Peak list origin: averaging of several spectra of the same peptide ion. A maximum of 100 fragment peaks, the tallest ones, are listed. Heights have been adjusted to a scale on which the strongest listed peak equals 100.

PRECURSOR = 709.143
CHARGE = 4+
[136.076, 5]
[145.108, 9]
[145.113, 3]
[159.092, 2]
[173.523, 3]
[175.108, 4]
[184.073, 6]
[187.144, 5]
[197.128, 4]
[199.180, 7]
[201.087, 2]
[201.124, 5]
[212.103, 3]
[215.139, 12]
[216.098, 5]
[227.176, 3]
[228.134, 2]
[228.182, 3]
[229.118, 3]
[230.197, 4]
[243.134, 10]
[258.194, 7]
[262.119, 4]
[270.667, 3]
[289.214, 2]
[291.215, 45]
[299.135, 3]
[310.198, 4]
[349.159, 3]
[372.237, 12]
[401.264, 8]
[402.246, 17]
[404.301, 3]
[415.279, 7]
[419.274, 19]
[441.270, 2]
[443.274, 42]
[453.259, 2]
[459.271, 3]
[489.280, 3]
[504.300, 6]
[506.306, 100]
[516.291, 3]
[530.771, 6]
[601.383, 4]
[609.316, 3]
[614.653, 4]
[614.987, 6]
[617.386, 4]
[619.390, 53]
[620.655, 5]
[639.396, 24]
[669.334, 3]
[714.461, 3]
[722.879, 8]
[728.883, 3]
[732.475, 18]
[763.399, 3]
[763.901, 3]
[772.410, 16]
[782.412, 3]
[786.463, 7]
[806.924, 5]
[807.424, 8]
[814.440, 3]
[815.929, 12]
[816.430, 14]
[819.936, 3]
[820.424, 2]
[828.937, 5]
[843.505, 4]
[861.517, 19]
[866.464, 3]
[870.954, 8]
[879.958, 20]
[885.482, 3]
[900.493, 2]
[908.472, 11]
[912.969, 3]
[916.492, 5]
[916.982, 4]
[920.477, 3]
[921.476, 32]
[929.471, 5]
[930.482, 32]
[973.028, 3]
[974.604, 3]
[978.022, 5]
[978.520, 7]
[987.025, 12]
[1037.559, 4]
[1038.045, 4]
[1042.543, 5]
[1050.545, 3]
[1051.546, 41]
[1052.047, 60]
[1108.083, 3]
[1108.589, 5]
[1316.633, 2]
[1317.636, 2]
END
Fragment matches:
| m/z | ion |
|---|---|
| 291.215 | y_1 +K[iTRAQ4plex] |
| 419.274 | y_2 +Q |
| 506.306 | y_3 +S |
| 619.390 | y_4 +L |
| 310.198 | y_4(2+) |
| 732.475 | y_5 +I |
| 861.517 | y_6 +E |
| 974.604 | y_7 +L |
| 258.194 | b_1 +[iTRAQ4plex]-I |
| 372.237 | b_2 +N |
| 443.274 | b_3 +A |
| 639.396 | b_5 +PV |
| 786.463 | b_6 +F |
| 722.879 | b_11(2+) |
| 772.410 | b_12(2+) +V |
| 815.929 | b_13(2+) +S |
| 879.958 | b_14(2+) +Q |
| 930.482 | b_15(2+) +T |
| 987.025 | b_16(2+) +L |
| 1051.546 | b_17(2+) +E |
| 1108.083 | b_18(2+) +I |
| 401.264 | y_2-H2O |
| 402.246 | y_2-NH3 |
| 489.280 | y_3-NH3 |
| 601.383 | y_4-H2O |
| 714.461 | y_5-H2O |
| 843.505 | y_6-H2O |
| 763.901 | b_12-NH3(2+) |
| 806.924 | b_13-H2O(2+) |
| 870.954 | b_14-H2O(2+) |
| 921.476 | b_15-H2O(2+) |
| 978.022 | b_16-H2O(2+) |
| 978.520 | b_16-NH3(2+) |
| 230.197 | a_1 |
| 415.279 | a_3 |
| 187.144 | int TL-CO |
| 197.128 | int PV |
| 199.180 | int IL-CO |
| 201.124 | int LS |
| 215.139 | int TL |
| 216.098 | int SQ |
| 227.176 | int IL |
| 229.118 | int LD |
| 243.134 | int LE |
| 262.119 | int FN |
| 145.108 | whole tag |
| 807.424 | b_13-H2O(2+) isotope |
| 816.430 | b_13(2+) isotope |
| 1052.047 | b_17(2+) isotope |
| 1108.589 | b_18(2+) isotope |
Shortlist:
* [iTRAQ4plex]-INAPVFNC[Carbamidomethyl]LDRVSQTLEILSQK[iTRAQ4plex] (prob. 99%)
Modifications: an iTRAQ 4-plex tag on the N-terminus, carbamidomethylation on C8 and an iTRAQ 4-plex tag on K22
Molecular formula: C119[13C]6H209N33[15N]2O37S
Calculated mass: 2832.5411 Da
Share of listed intensity explained: 81%
Bonds covered: 16 of 21
Residues the ladder does not order: P4-V5, N7-R11

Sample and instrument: Organism: Plasmodium falciparum. Fragmented using HCD.